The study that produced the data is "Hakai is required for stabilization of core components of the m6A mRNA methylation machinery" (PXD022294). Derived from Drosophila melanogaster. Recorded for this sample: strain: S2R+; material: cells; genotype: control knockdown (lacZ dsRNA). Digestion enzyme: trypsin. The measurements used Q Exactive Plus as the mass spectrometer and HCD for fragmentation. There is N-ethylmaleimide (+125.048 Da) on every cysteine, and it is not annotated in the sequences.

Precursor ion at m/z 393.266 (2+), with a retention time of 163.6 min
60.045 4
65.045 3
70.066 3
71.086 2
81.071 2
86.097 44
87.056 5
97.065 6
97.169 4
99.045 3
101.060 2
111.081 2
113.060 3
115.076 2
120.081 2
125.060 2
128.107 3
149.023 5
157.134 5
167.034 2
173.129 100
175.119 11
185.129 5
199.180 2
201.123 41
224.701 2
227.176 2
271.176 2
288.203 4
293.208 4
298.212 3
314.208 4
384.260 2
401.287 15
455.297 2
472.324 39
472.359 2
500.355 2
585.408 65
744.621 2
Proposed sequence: SLLALIR
Probability: 0.80
Other possibilities: SLLALLR [0.15]
Observed mass: 784.517 Da
Marked peaks, assuming the first:
60.045: a1
86.097: imm(L/I)
157.134: internal-LA-CO
173.129: a2
175.119: y1
185.129: internal-LA
199.180: internal-LL-CO
201.123: b2
227.176: internal-LL
271.176: y2-NH3
288.203: y2
293.208: y5(2+)
298.212: internal-LLA
314.208: b3
384.260: precursor-H2O(2+)
401.287: y3
455.297: y4-NH3
472.324: y4
585.408: y5